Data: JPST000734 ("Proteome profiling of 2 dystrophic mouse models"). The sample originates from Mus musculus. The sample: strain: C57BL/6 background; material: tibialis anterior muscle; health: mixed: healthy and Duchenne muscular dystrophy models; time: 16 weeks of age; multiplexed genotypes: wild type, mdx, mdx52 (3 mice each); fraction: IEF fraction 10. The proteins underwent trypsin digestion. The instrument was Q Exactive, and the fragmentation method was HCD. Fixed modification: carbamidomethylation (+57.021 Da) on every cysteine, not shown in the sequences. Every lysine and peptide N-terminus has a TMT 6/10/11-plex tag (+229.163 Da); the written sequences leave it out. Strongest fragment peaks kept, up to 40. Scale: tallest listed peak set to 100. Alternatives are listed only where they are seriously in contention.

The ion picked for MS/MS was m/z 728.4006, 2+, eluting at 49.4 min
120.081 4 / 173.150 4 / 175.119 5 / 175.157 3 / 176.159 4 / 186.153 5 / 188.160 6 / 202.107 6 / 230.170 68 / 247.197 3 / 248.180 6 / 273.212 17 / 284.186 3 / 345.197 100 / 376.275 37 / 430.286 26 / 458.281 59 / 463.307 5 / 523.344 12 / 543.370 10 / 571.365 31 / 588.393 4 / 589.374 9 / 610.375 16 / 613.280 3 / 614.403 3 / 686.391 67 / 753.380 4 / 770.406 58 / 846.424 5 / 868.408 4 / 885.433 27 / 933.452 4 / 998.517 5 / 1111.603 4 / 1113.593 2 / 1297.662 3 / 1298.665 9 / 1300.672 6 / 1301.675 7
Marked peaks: 120.081 is immonium F | 230.170 is tag ion | 345.197 is b(1) | 376.275 is y(1) | 430.286 is a(2) | 458.281 is b(2) | 523.344 is y(2) | 543.370 is a(3) | 571.365 is b(3) | 610.375 is y(3) | 686.391 is b(4) | 753.380 is y(4)-17 | 770.406 is y(4) | 846.424 is b(5) | 868.408 is y(5)-17 | 885.433 is y(5) | 933.452 is b(6) | 998.517 is y(6) | 1111.603 is y(7)
Top candidate: DLLN[Deamidated]CSFK - secure, 99%
Mods: deamidation on N4 | Chemical formula: C59[13C]8H108N12[15N]2O19S | Calculated mass: 1454.7845 Da | Precursor mass error: +1.5 ppm | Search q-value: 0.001 | Protein match: Nicotinamide phosphoribosyltransferase (Nampt, Q99KQ4) | Neutral mass: 1454.787 Da